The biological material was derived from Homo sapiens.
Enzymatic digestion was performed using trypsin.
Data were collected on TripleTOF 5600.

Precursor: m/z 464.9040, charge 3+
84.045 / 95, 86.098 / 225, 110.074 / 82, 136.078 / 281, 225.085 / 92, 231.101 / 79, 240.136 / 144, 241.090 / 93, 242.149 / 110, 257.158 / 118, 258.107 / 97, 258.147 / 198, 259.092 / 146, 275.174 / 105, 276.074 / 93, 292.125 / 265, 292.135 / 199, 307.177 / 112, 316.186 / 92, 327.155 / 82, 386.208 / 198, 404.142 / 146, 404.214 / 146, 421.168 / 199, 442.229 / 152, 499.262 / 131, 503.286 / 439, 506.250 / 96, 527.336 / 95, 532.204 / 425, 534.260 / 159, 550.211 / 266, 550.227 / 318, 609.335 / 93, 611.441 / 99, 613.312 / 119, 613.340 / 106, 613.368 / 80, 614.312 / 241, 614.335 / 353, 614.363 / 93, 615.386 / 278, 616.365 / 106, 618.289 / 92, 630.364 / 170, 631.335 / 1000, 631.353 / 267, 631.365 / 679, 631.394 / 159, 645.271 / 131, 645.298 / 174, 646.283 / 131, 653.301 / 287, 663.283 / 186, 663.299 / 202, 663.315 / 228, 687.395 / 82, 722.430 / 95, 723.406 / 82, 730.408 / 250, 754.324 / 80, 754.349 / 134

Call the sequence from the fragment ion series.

With a charge of 3+, the precursor at m/z 464.9040 amounts to 1391.690 Da as a neutral molecule.

y ions, from the C-terminus, starting at water plus a proton (19.018):
y2 275.174: +256.156 = possibly K + Q (order not shown)
y3 404.214: +129.040 = E
y4 503.286: +99.072 = V
y5 631.335: +128.049 = Q
y6 730.408: +99.073 = V
Step from the last y ion to MH+: 662.29 = an unassigned stretch

The b-ion series, read from the N-terminus, with a start of 1.007 (one proton):
b2 259.092: +258.085 = a mass that would fit E + E
b4 550.211: +291.119 = possibly Q + Y (order not shown)
b5 663.299: +113.088 = L/I

The steps fix <gap 258.085><gap 291.119>LVQVE<gap 256.156>, where a mass stands for residues that they leave open. L = Leu or Ile.

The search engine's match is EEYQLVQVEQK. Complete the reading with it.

258.085 = EE (calculated 258.085)
291.119 = YQ (calculated 291.122)
256.156 = QK (calculated 256.154)
Peptide mass: 1391.693 Da (calculated).

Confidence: 0.99
Peak identities:
- 275.174: y2
- 404.214: y3
- 503.286: y4
- 631.335: y5
- 730.408: y6
- 259.092: b2
- 550.211: b4
- 663.299: b5
- 257.158: y2-H2O
- 258.147: y2-NH3
- 386.208: y3-H2O
- 613.340: y5-H2O
- 614.312: y5-NH3
- 404.142: b3-H2O
- 532.204: b4-H2O
- 645.298: b5-H2O
- 646.283: b5-NH3
- 231.101: a2
- 242.149: int QL
- 258.107: int EQ
- 421.168: int EYQ
- 84.045: immonium E-H2O
- 86.098: immonium L/I
- 136.078: immonium Y